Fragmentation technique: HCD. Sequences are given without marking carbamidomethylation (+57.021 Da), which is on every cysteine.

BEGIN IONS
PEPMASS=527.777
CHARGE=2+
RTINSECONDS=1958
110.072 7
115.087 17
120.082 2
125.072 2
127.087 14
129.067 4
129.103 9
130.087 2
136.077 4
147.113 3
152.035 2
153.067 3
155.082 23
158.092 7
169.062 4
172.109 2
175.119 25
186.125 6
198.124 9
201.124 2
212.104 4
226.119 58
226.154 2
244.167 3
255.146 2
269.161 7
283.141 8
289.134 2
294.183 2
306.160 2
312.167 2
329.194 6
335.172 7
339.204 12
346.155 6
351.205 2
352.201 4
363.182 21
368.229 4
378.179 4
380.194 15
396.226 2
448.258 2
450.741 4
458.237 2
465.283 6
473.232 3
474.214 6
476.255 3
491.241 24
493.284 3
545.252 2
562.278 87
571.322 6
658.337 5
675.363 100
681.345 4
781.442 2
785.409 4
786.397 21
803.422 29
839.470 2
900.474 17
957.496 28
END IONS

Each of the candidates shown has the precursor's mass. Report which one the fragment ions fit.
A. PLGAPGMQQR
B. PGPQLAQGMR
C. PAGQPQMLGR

B (PGPQLAQGMR).

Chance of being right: 99%
Peak annotations: y6 675.36 | y5 562.28 | int PQ 226.12 | y7 803.42 | y9 957.50 | y1 175.12 | y4 491.24 | b2 155.08 | y3 363.18 | y7-NH3 786.40 | y8 900.47 | b4 380.19 | a2 127.09 | int PQL 339.20 | int PQ-CO 198.12 | int GPQ 283.14 | y1-NH3 158.09 | y4-NH3 474.21 | y3-NH3 346.16 | y6-NH3 658.34 | a4 352.20 | y8²⁺ 450.74 | b5-NH3 476.26 | y4-H2O 473.23 | y2 306.16 | y2-NH3 289.13 | y5-NH3 545.25 | int GPQL 396.23